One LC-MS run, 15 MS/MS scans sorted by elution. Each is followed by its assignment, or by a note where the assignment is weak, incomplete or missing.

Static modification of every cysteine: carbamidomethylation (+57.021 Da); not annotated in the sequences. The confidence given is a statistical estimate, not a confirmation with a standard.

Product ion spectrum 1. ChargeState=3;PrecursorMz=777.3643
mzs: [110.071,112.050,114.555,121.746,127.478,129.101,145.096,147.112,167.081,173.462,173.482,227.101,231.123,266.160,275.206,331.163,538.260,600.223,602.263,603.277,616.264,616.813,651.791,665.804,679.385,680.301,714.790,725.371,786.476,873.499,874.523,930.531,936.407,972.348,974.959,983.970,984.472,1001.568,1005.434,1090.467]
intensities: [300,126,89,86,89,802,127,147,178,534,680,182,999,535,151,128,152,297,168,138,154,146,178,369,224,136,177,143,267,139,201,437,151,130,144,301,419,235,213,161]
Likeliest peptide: KHPGGGESDAS(ph)PEAGSGGGGVALKK, good, 85%; else anything else, speculative, 15%
Fragment assignments:
110.071: imm(H)
129.101: y1-H2O
147.112: y1
266.160: b2
275.206: y2
616.264: b13-H3PO4++
651.791: b14-H3PO4++
680.301: b15-H3PO4++
786.476: y9
873.499: y10
930.531: y11
936.407: b10
983.970: y23-H3PO4++
984.472: y23-H3PO4++ isotope
1001.568: y12
1005.434: b11-H3PO4

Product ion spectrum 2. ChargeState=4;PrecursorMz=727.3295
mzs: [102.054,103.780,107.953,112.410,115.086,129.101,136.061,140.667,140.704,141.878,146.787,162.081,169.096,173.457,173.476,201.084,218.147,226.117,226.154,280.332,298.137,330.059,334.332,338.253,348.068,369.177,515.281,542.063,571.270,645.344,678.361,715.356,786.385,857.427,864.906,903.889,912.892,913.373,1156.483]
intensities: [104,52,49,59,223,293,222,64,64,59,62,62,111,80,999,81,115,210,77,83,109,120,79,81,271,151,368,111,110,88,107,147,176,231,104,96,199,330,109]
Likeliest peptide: KAEGAATEEEGT(ph)PKESEPQAAAEPAEAK, speculative, 30%; else KAEGAATEEEGTPKES(ph)EPQAAAEPAEAK, speculative, 20%; else KAEGAAT(ph)EEEGTPKESEPQAAAEPAEAK, speculative, 10%; else anything else, tentative, 40%
Fragment assignments, assuming the first:
102.054: imm(E)
129.101: y1-H2O
218.147: y2
298.137: int AEP
369.177: b4-NH3
515.281: y5
571.270: int PKESE
715.356: y7
786.385: y8
857.427: y9
903.889: b17-H2O++
912.892: b17++
1156.483: b12-H3PO4

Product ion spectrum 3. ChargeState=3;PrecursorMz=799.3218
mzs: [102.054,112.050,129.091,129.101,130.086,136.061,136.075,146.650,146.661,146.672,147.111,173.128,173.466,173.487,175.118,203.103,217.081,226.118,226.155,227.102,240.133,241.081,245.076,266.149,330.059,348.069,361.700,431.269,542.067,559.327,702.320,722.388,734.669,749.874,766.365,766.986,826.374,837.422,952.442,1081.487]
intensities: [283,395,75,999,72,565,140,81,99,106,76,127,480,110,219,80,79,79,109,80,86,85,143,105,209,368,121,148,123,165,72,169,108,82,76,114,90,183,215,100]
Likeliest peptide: KSLDS(ph)DESEDEEDDYQQKR, speculative, 35%; else KS(ph)LDSDESEDEEDDYQQKR, speculative, 30%; else KSLDSDES(ph)EDEEDDYQQKR, speculative, 25%
Fragment assignments, assuming the first:
102.054: imm(E)
136.075: imm(Y)
175.118: y1
361.700: y5++
431.269: y3
559.327: y4
722.388: y5
837.422: y6
952.442: y7
1081.487: y8

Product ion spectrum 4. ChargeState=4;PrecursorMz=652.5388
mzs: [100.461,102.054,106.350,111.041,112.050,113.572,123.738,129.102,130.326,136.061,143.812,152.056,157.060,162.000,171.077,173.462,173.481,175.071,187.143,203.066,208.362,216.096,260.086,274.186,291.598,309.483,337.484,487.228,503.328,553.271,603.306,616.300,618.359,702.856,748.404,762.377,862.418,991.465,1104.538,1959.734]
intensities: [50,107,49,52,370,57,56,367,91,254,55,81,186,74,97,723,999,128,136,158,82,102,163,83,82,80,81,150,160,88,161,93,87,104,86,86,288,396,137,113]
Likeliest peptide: SDGVKESSES(ph)TNTTIEDEDTKVR, speculative, 25%; else SDGVKESS(ph)ESTNTTIEDEDTKVR, speculative, 25%; else SDGVKES(ph)SESTNTTIEDEDTKVR, speculative, 20%; else SDGVKESSEST(ph)NTTIEDEDTKVR, speculative, 10%; else anything else, speculative, 20%
Fragment assignments, assuming the first:
102.054: imm(E)
175.071: a2
203.066: b2
260.086: b3
274.186: y2
487.228: y8-H2O++
503.328: y4
603.306: y10++
616.300: b6
618.359: y5
862.418: y7
991.465: y8
1104.538: y9

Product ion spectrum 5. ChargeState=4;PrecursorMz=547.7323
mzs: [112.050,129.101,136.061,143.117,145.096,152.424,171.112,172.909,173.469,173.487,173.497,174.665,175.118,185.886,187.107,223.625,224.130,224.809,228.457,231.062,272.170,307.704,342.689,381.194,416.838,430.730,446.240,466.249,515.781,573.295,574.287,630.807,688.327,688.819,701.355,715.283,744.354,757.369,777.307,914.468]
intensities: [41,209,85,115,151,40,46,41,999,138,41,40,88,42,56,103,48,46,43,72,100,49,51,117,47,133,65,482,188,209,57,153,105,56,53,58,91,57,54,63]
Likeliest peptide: TAKDS(ph)DDDDDVAVTVDRDR, fair, 65%; else T(ph)AKDSDDDDDVAVTVDRDR, speculative, 35%
Fragment assignments, assuming the first:
143.117: int VA-CO
145.096: a2
171.112: int VA
175.118: y1
223.625: y3++
381.194: y6++
430.730: y7++
446.240: y3
466.249: y8++
515.781: y9++
573.295: y10++
630.807: y11++
688.327: y12++
715.283: b7-H3PO4
744.354: y6-NH3
914.468: y8-NH3

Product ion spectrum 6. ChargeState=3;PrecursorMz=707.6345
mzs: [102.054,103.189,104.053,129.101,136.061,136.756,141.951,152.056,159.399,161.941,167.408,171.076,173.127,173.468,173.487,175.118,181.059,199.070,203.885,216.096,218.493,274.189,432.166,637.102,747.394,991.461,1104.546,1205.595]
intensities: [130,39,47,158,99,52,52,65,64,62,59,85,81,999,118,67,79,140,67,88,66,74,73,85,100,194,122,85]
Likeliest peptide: ES(ph)SESTNTTIEDEDTKVR, speculative, 35%; else ESSES(ph)TNTTIEDEDTKVR, speculative, 25%; else ESS(ph)ESTNTTIEDEDTKVR, speculative, 15%; else ESSEST(ph)NTTIEDEDTKVR, speculative, 10%; else anything else, speculative, 15%
Fragment assignments, assuming the first:
102.054: a1
175.118: y1
199.070: b2-H3PO4
274.189: y2
432.166: int ESTN
747.394: y6
991.461: y8
1104.546: y9
1205.595: y10

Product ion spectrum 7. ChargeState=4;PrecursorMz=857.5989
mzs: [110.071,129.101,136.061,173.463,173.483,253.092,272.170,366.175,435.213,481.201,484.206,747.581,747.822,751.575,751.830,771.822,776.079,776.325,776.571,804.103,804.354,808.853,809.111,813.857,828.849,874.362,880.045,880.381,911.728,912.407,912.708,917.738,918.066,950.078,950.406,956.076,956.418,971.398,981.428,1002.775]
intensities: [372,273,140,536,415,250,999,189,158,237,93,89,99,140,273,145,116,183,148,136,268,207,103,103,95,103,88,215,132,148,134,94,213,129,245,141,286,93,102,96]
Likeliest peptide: LDHDLS(ph)LDRESEAGTGSSEHEDGEREGS(ph)PR, speculative, 30%; else LDHDLSLDRES(ph)EAGTGSSEHEDGEREGS(ph)PR, speculative, 10%; else LDHDLSLDRESEAGTGSS(ph)EHEDGEREGS(ph)PR, speculative, 5%; else LDHDLSLDRESEAGTGS(ph)SEHEDGEREGS(ph)PR, speculative, 5%; else anything else, tentative, 50%
Fragment assignments, assuming the first:
110.071: imm(H)
272.170: y2
366.175: b3
435.213: y8-H3PO4++
481.201: b4
484.206: y8++
874.362: b7

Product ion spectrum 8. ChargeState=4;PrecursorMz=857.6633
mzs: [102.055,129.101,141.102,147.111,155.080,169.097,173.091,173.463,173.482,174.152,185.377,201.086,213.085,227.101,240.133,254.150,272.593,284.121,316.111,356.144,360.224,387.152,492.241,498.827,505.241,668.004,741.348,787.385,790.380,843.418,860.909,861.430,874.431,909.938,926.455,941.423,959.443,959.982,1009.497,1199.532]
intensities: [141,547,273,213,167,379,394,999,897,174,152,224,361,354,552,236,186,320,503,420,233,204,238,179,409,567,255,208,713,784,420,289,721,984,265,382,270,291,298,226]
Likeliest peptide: AEDAPAKEEPKQADVPAAVTAAAATT(ph)PAAEDAAAK, fair, 75%; else AEDAPAKEEPKQADVPAAVT(ph)AAAATTPAAEDAAAK, speculative, 5%; else AEDAPAKEEPKQADVPAAVTAAAAT(ph)TPAAEDAAAK, speculative, 5%
Fragment assignments, assuming the first:
102.055: imm(E)
129.101: y1-H2O
147.111: y1
173.091: a2
201.086: b2
240.133: int APA
284.121: int DAP
316.111: b3
356.144: int EEP
360.224: y4
387.152: b4
790.380: b15++
843.418: y9
874.431: b17++
909.938: b18++
926.455: y10-H3PO4
941.423: b9

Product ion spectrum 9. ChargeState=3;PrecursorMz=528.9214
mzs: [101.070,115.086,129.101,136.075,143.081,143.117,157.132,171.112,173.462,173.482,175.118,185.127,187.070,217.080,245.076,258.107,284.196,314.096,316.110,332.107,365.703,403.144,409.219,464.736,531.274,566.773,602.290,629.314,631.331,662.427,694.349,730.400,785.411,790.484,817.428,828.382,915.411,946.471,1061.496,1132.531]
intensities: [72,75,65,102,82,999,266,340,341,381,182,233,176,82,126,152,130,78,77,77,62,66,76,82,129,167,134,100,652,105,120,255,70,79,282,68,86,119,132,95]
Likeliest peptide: GILAADESVGS(ph)MAKR, firm, 99%
Fragment assignments:
115.086: int AA-CO
143.081: int AA
143.117: a2
157.132: int LA-CO
171.112: b2
175.118: y1
185.127: int LA
187.070: int AD
217.080: int ES
245.076: int DE
258.107: int AAD
284.196: b3
314.096: int DES-H2O
316.110: int ADE
332.107: int DES
365.703: y7-H3PO4++
403.144: int ADES
409.219: y8-H3PO4++
566.773: y11-H3PO4++
602.290: y12-H3PO4++
631.331: y6-H3PO4
730.400: y7-H3PO4
817.428: y8-H3PO4
828.382: y7
915.411: y8
946.471: y9-H3PO4
1061.496: y10-H3PO4
1132.531: y11-H3PO4

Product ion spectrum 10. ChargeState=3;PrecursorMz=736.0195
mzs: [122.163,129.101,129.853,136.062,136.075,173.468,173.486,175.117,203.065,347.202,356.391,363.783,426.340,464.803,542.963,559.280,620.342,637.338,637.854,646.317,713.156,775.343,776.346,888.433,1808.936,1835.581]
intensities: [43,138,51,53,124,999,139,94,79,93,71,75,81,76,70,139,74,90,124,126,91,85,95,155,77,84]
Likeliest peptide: SDSQQAVKS(ph)PPLLESPDATR, fair, 75%; else SDS(ph)QQAVKSPPLLESPDATR, speculative, 10%
Fragment assignments, assuming the first:
175.117: y1
203.065: b2
347.202: y3
559.280: y5
646.317: y6
775.343: y7
888.433: y8

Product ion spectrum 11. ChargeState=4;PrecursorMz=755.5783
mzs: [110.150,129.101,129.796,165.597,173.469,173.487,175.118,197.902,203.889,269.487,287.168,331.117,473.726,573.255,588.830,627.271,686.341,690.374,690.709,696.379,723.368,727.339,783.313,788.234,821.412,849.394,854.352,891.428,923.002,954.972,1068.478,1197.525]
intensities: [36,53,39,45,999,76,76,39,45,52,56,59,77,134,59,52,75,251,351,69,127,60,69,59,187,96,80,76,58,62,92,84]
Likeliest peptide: ASDSGPSSSSSSSSS(ph)PPRTPFPYITCHR, speculative, 15%; else AS(ph)DSGPSSSSSSSSSPPRTPFPYITCHR, speculative, 10%; else ASDS(ph)GPSSSSSSSSSPPRTPFPYITCHR, speculative, 5%; else anything else, fair, 70%
Fragment assignments, assuming the first:
175.118: y1
473.726: y7++
573.255: y4
686.341: y5
821.412: y13++
849.394: y6

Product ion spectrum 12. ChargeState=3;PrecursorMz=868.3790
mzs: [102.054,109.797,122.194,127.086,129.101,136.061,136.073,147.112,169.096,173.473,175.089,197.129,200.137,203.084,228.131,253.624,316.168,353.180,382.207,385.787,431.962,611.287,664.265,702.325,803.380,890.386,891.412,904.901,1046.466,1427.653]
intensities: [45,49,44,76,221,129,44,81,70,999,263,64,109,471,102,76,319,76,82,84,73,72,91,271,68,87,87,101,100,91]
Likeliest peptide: AMIVPSS(ph)PSKTPEEVS(ph)TPAEEEK, speculative, 25%; else AMIVPSS(ph)PSKT(ph)PEEVSTPAEEEK, speculative, 10%; else AMIVPSS(ph)PSKTPEEVST(ph)PAEEEK, speculative, 10%; else AMIVPS(ph)SPSKTPEEVS(ph)TPAEEEK, speculative, 10%; else anything else, tentative, 45%
Fragment assignments, assuming the first:
102.054: imm(E)
129.101: y1-H2O
147.112: y1
175.089: a2
203.084: b2
316.168: b3
664.265: y11++
702.325: y6
803.380: y7
1427.653: y13-H3PO4

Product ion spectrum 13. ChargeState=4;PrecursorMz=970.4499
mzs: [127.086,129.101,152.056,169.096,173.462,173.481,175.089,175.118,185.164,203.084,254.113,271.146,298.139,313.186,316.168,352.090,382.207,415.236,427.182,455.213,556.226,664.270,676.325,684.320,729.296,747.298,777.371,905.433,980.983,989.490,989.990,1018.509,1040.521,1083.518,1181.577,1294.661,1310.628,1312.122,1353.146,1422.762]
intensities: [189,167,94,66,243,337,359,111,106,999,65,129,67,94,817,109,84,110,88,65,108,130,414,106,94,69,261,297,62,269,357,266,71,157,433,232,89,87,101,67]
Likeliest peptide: AMIVPSS(ph)PSKT(ph)PEEVSTPAEEEKLYLQTPTSSER, speculative, 30%; else AMIVPS(ph)S(ph)PSKTPEEVSTPAEEEKLYLQTPTSSER, speculative, 15%; else AMIVPSS(ph)PS(ph)KTPEEVSTPAEEEKLYLQTPTSSER, speculative, 15%; else AMIVPS(ph)SPSKT(ph)PEEVSTPAEEEKLYLQTPTSSER, speculative, 10%; else anything else, speculative, 30%
Fragment assignments, assuming the first:
169.096: int PA
175.089: a2
175.118: y1
203.084: b2
298.139: int PAE
313.186: int PSK
316.168: b3
352.090: int PSS(ph)
415.236: b4
427.182: int PAEE
455.213: int PEEV
556.226: int PAEEE
664.270: int PSS(ph)PSK
676.325: y6
684.320: int PAEEEK
777.371: y7
905.433: y8
980.983: y17-NH3++
989.490: y17++
989.990: y17++ isotope
1018.509: y9
1083.518: y19++
1181.577: y10
1294.661: y11
1310.628: y23++
1422.762: y12

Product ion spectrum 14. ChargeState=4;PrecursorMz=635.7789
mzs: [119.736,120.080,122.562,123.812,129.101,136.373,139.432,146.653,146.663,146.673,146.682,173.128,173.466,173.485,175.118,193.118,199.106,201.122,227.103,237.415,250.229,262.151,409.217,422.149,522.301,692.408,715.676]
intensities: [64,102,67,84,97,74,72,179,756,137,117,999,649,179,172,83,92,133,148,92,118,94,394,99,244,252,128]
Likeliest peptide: SLPELDRDKS(ph)DS(ph)DTEGLLFSR, tentative, 40%; else SLPELDRDKSDS(ph)DT(ph)EGLLFSR, speculative, 25%; else SLPELDRDKS(ph)DSDT(ph)EGLLFSR, speculative, 20%; else anything else, speculative, 15%
Fragment assignments, assuming the first:
120.080: imm(F)
173.128: a2
175.118: y1
199.106: int PE-CO
201.122: b2
227.103: int PE
262.151: y2
409.217: y3
522.301: y4
692.408: y6

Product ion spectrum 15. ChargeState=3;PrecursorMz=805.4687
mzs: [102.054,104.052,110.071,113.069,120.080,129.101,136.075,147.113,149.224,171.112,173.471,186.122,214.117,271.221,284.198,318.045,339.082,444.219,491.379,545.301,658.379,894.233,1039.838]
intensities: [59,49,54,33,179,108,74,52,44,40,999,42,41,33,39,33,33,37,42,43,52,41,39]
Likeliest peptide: IGLFGGAGVGKTVLIMELINNVAK, tentative, 60%; else anything else, tentative, 40%
Fragment assignments:
102.054: imm(E)
104.052: imm(M)
120.080: imm(F)
129.101: y1-H2O
147.113: y1
171.112: b2
214.117: int GVG
284.198: b3
545.301: b6
658.379: y6

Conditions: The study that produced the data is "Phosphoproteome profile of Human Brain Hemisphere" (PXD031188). The sample comes from Homo sapiens. Phosphoproteome map of neuroanatomical regions of the human brain, comparing left and right hemispheres and regions. Tissue from each region and hemisphere was phospho-enriched and analysed by label-free LC-MS/MS. Experimental condition: material: brain, frontal cortex; hemisphere: left; extract: TiO2 phosphopeptide enrichment. Digest: trypsin. Fragmentation was carried out by HCD, with Orbitrap Fusion as the instrument.